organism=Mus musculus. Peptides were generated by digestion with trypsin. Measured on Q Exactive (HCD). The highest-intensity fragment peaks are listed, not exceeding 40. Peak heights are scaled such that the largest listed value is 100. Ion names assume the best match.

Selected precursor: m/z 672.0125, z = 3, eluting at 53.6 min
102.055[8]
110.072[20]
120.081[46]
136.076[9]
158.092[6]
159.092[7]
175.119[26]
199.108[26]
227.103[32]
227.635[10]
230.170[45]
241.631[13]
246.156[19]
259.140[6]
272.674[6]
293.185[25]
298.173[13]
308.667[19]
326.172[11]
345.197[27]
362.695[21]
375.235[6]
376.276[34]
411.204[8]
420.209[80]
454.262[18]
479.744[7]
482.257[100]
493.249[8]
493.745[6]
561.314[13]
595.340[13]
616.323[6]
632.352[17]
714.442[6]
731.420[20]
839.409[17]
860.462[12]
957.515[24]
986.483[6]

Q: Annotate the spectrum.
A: y1 175.119; y3 375.235; y4 561.314; y5 632.352; y6 731.420; y7 860.462; y8 957.515; b1 345.197; b2 482.257; b2++ 241.631; b3 595.340; b3++ 298.173; b4++ 362.695; b5 839.409; b5++ 420.209; b6 986.483; b6++ 493.745; y1-NH3 158.092; y2-NH3 259.140; b5-H2O++ 411.204; a2 454.262; internal PE-CO 199.108; internal PE 227.103; internal PEV 326.172; imm(E) 102.055; imm(H) 110.072; imm(F) 120.081; imm(W) 159.092; intact tag 230.170

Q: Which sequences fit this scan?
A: [TMT6plex]-N[Deamidated]HIEDFAPEVAWVTR [very strong, 99%]

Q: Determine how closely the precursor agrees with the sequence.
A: Against the calculated m/z of 672.0126, the error is -0.1 ppm.